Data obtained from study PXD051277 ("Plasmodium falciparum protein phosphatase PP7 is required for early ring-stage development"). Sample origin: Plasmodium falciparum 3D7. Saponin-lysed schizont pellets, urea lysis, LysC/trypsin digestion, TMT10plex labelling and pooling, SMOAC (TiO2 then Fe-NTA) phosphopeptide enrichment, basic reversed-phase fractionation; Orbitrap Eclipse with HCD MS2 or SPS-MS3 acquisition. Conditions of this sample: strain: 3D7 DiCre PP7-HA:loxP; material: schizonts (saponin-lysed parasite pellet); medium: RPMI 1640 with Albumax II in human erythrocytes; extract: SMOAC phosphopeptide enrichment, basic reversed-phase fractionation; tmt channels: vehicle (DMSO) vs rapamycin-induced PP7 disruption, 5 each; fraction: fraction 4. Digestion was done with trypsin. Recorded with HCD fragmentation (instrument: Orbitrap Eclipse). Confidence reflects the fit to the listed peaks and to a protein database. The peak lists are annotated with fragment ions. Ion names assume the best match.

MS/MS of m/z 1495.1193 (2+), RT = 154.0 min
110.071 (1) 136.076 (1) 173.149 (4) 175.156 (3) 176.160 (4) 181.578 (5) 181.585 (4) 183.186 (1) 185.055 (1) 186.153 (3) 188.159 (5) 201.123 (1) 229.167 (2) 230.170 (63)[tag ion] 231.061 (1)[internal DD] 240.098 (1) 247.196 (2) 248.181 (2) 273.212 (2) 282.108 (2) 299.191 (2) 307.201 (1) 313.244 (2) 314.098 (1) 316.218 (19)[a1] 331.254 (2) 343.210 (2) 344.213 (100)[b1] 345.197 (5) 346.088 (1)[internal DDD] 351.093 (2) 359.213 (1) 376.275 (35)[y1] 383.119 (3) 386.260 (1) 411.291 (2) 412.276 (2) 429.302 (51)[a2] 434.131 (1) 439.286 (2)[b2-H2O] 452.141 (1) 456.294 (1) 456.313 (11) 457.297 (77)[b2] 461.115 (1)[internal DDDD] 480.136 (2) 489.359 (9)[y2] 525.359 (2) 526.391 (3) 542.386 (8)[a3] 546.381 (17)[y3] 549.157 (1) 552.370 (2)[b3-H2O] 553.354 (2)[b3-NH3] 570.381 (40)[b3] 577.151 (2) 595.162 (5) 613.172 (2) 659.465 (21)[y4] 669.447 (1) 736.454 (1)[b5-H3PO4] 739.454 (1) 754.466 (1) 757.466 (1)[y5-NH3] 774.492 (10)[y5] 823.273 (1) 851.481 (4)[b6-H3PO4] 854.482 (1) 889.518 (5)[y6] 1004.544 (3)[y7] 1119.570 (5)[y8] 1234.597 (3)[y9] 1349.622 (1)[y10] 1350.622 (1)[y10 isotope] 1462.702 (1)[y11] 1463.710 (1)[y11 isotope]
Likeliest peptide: (+229.16)-NILPS(+79.97)DS(+79.97)S(+79.97)EDLDDDDDDLGLK(+229.16) [low, 55%]; alternatively another sequence or form [low, 45%]
Precursor neutral mass: 2988.224 Da